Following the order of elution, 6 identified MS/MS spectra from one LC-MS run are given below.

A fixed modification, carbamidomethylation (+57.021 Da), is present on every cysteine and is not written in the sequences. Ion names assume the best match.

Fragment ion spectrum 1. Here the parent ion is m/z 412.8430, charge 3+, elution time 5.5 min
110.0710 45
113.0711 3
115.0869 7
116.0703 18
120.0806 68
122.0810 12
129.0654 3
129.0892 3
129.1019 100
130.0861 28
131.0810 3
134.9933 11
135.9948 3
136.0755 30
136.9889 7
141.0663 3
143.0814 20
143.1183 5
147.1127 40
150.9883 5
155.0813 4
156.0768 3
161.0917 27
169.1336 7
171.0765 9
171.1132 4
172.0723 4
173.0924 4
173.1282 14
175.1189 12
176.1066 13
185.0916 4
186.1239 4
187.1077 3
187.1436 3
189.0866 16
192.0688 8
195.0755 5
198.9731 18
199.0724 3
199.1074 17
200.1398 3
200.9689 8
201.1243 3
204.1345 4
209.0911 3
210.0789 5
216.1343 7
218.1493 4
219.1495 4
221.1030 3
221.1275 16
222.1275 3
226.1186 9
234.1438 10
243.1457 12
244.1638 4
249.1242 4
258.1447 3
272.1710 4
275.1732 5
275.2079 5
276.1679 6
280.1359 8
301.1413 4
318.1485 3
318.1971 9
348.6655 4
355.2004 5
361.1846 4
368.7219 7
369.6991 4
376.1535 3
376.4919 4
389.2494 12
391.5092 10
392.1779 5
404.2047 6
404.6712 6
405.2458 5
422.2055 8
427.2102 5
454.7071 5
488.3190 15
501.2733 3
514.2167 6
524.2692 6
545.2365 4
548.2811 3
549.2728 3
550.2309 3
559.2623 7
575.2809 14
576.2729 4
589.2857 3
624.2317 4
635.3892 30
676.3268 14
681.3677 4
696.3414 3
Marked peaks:
147.1127 → y1 +K
234.1438 → y2 +S
422.2055 → y4 +GM
559.2623 → y5 +H
280.1359 → y5(2+)
348.6655 → y6(2+) +H
545.2365 → y9(2+) +YET
129.1019 → y1-H2O
130.0861 → y1-NH3
216.1343 → y2-H2O
454.7071 → y8-H2O(2+)
391.5092 → precursor-CH4SO(3+)
110.0710 → immonium H
136.0755 → immonium Y
Leading candidate: M[Oxidation]YETHHGMSK
Reliability: almost certain, 99%
Formula: C51H77N15O17S2 | Precursor error: +0.7 ppm | Intensity explained: 32% | Order not shown by the fragments: Y2-T4, G7-M8

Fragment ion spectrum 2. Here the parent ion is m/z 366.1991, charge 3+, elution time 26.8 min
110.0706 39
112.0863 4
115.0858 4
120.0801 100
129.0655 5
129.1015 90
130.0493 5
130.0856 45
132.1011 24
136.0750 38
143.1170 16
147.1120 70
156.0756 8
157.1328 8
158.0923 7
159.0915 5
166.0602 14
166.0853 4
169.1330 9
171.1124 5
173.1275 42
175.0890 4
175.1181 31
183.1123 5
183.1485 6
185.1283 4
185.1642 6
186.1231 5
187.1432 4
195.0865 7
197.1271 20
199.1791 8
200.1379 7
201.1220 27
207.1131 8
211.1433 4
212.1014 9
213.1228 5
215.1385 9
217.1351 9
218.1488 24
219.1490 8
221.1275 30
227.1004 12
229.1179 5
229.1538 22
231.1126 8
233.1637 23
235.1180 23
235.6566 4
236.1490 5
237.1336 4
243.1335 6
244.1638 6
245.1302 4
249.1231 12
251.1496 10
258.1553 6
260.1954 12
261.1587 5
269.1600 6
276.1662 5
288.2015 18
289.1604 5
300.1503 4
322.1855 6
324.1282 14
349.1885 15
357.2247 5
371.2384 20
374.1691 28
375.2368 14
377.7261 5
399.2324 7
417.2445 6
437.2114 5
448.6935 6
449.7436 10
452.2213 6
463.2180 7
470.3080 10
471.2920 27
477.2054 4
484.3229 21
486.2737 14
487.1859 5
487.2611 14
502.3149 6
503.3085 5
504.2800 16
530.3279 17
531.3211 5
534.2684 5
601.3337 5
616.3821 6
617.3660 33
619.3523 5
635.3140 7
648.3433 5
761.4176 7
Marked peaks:
147.1120 → y1 +K
218.1488 → y2 +A
349.1885 → y3 +M
761.4176 → y7
449.7436 → y8(2+) +H
635.3140 → b6
129.1015 → y1-H2O
130.0856 → y1-NH3
200.1379 → y2-H2O
201.1220 → y2-NH3
171.1124 → a2
110.0706 → immonium H
Leading candidate: TPHLDALMAK
Reliability: almost certain, 99%
Formula: C48H81N13O14S | Precursor error: +0.7 ppm | Intensity explained: 25% | Order not shown by the fragments: T1-P2, L4-A6

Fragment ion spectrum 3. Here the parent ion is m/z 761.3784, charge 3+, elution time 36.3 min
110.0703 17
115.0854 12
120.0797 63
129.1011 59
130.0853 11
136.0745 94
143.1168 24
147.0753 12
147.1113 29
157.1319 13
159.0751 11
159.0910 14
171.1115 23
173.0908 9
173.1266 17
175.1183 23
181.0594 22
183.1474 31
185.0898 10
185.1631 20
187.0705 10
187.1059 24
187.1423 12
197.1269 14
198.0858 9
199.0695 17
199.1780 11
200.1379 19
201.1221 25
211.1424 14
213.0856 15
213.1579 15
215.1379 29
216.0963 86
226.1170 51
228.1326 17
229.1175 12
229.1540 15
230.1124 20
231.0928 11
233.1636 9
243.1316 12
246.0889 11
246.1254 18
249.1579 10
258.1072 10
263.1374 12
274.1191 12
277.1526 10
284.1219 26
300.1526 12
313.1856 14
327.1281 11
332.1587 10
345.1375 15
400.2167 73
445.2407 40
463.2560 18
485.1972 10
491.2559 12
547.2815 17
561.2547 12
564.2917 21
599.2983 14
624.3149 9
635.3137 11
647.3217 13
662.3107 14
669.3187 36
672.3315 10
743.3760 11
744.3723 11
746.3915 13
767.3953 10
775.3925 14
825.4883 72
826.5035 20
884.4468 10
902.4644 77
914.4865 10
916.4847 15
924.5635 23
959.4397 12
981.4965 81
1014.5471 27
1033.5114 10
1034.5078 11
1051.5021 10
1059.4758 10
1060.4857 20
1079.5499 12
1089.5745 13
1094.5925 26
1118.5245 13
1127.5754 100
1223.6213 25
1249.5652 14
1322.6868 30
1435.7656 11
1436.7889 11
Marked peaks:
147.1113 → y1 +K
669.3187 → y5
884.4468 → y7 +SK
981.4965 → y8 +P
491.2559 → y8(2+)
1223.6213 → y10 +EL
1322.6868 → y11 +V
1435.7656 → y12 +I
216.0963 → b2 +SQ
345.1375 → b3 +E
1059.4758 → b10
129.1011 → y1-H2O
130.0853 → y1-NH3
147.0753 → y2-NH3(2+)
198.0858 → b2-H2O
199.0695 → b2-NH3
327.1281 → b3-H2O
485.1972 → b5-H2O
313.1856 → int PSK
672.3315 → int PSKPDF
120.0797 → immonium F
136.0745 → immonium Y
Leading candidate: SQETGNTEIVELPSKPDFYK
Reliability: almost certain, 99%
Formula: C101H156N24O36 | Precursor error: +0.9 ppm | Intensity explained: 30% | Order not shown by the fragments: S1-Q2, T4-E8, E11-L12, S14-K15, P16-Y19

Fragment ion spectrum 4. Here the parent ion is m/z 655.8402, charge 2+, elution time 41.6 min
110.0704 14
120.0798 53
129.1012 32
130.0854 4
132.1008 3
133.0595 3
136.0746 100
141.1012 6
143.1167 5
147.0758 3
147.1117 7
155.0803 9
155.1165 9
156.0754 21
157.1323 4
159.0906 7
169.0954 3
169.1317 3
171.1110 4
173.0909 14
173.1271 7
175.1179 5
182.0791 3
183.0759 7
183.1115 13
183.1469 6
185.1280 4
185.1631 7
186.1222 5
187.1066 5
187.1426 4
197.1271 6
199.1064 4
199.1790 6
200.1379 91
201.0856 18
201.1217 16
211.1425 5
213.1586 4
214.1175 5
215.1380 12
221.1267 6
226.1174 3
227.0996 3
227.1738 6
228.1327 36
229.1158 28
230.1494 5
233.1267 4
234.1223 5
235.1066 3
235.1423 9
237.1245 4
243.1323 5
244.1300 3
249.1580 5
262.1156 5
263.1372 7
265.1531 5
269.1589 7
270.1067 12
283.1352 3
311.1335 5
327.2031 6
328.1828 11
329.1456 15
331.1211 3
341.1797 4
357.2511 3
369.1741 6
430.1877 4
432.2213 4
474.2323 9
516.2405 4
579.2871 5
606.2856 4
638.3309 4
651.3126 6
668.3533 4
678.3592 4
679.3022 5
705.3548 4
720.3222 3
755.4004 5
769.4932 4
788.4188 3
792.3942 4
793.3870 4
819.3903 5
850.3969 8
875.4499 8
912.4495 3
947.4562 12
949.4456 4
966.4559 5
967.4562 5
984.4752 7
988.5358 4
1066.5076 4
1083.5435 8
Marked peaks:
265.1531 → y2 +FV
755.4004 → y6
984.4752 → y8 +ND
1083.5435 → y9 +V
228.1327 → b2 +NI
327.2031 → b3 +V
966.4559 → y8-H2O
967.4562 → y8-NH3
1066.5076 → y9-NH3
200.1379 → a2
329.1456 → int VND
331.1211 → int NDT
430.1877 → int VNDT
120.0798 → immonium F
Leading candidate: NIVNDTKFNFV
Reliability: highly likely, 90%
Formula: C60H91N15O18 | Precursor error: -0.6 ppm | Intensity explained: 27% | Order not shown by the fragments: N1-I2, N4-D5, T6-N9, F10-V11

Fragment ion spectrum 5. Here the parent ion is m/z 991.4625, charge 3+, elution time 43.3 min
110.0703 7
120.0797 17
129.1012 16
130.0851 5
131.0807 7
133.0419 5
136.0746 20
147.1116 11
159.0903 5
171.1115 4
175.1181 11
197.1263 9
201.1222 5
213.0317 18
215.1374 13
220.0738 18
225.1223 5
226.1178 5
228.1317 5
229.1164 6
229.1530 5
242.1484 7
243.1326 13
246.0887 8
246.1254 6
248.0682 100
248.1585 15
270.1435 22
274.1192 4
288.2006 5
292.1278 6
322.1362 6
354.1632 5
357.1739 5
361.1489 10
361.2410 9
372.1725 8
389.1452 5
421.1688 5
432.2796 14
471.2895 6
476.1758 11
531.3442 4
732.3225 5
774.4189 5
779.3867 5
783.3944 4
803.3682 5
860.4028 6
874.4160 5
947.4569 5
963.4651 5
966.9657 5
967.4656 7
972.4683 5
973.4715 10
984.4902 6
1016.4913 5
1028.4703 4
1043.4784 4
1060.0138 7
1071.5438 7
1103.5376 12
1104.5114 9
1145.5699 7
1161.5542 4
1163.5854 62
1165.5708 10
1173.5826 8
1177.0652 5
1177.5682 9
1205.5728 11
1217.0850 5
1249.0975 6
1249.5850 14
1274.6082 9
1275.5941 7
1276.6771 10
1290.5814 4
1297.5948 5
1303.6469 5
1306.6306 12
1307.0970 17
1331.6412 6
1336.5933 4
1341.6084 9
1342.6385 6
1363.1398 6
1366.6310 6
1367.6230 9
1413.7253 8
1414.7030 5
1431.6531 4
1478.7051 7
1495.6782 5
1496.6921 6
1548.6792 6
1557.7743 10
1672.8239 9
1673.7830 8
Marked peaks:
147.1116 → y1 +K
248.1585 → y2 +T
361.2410 → y3 +L
432.2796 → y4 +A
531.3442 → y5 +V
774.4189 → y7 +EN
1163.5854 → y10 +PYE
1276.6771 → y11 +L
1413.7253 → y12 +H
1557.7743 → y14 +GS
779.3867 → y14(2+)
1672.8239 → y15 +D
966.9657 → y17(2+) +M[Oxidation]I
1016.4913 → y18(2+) +V
1060.0138 → y19(2+) +S
1103.5376 → y20(2+) +S
1177.0652 → y21(2+) +F
1205.5728 → y22(2+) +G
1249.0975 → y23(2+) +S
1363.1398 → y25(2+) +ID
248.0682 → b2 +SC
361.1489 → b3 +I
476.1758 → b4 +D
129.1012 → y1-H2O
130.0851 → y1-NH3
1145.5699 → y10-H2O
1173.5826 → y22-CH4SO(2+)
1217.0850 → y23-CH4SO(2+)
1297.5948 → y24-H2O(2+)
220.0738 → a2
171.1115 → int VA
197.1263 → int LT-H2O
201.1222 → int ID-CO
215.1374 → int LT
229.1164 → int ID
246.1254 → int CI-CO
274.1192 → int CI
292.1278 → int SGF
322.1362 → int FSS
389.1452 → int CID
421.1688 → int SSVM[Oxidation]
110.0703 → immonium H
120.0797 → immonium F
133.0419 → immonium C(cam)
136.0746 → immonium Y
967.4656 → y17(2+) M+1
1177.5682 → y21(2+) M+1
Leading candidate: SCIDSGFSSVM[Oxidation]IDGSHLPYEENVALTK
Reliability: almost certain, 99%
Formula: C127H198N32O46S2 | Precursor error: +2.6 ppm | Intensity explained: 58% | Order not shown by the fragments: S1-C2, M11-I12, G14-S15, P18-E20, E21-N22

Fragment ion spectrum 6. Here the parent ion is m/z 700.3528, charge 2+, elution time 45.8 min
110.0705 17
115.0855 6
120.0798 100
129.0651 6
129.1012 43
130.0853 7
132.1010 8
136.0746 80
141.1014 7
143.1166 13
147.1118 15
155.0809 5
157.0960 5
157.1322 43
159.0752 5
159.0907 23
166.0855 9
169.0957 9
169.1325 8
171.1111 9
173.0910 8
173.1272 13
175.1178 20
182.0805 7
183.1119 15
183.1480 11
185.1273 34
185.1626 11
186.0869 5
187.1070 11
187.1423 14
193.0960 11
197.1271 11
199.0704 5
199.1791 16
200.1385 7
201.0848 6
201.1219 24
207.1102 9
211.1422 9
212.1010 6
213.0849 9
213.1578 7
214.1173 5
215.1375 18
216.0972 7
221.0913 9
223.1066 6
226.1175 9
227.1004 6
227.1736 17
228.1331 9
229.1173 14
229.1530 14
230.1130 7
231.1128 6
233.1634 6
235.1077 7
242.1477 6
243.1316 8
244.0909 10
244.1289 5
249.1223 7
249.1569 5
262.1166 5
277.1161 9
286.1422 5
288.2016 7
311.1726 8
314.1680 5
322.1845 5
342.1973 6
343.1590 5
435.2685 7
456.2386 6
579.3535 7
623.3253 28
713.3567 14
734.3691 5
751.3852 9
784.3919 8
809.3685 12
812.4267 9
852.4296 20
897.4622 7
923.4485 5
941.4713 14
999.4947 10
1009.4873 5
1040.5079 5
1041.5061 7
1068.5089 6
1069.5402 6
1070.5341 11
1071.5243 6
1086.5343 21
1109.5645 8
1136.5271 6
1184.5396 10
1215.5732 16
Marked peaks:
175.1178 → y1 +R
322.1845 → y2 +F
623.3253 → y5 +PFG
751.3852 → y6 +Q
852.4296 → y7 +T
999.4947 → y8 +F
1086.5343 → y9 +S
1215.5732 → y10 +E
185.1273 → b2 +AL
314.1680 → b3 +E
1068.5089 → y9-H2O
157.1322 → a2
120.0798 → immonium F
Leading candidate: ALESFTQPFGFR
Reliability: almost certain, 99%
Formula: C66H94N16O18 | Precursor error: -1.5 ppm | Intensity explained: 27% | Order not shown by the fragments: A1-L2, P8-G10

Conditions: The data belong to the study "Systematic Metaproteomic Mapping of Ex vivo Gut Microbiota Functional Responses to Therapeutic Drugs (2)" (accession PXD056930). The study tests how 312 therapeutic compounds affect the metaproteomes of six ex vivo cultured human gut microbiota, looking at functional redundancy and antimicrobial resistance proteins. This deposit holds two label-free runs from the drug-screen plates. Proteins were digested with trypsin. Fragmentation was carried out by HCD, with Orbitrap Exploris 480 as the instrument.